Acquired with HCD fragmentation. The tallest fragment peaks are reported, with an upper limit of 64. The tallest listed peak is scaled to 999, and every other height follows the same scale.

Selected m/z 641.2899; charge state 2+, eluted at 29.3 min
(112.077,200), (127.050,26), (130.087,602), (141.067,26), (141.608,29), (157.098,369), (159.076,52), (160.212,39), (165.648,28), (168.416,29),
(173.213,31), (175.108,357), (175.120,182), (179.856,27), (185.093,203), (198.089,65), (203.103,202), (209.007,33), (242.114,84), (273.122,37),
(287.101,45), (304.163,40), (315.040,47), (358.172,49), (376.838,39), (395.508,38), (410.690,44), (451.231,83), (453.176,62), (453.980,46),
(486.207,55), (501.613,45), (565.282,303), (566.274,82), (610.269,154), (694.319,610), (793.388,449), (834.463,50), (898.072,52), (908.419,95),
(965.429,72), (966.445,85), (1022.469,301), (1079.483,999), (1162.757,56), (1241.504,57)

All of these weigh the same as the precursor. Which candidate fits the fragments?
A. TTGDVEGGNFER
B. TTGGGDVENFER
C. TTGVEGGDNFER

B; TTGGGDVENFER.

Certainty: confident
Matched peaks:
* 175.120 = y1
* 304.163 = y2
* 451.231 = y3
* 565.282 = y4
* 694.319 = y5
* 793.388 = y6
* 908.419 = y7
* 965.429 = y8
* 1022.469 = y9
* 1079.483 = y10
* 203.103 = b2
* 185.093 = b2-18
* 242.114 = b3-18
* 175.108 = a2
* 141.067 = int. TG-18
* 159.076 = int. TG
* 273.122 = int. TGGG
* 287.101 = int. GGGD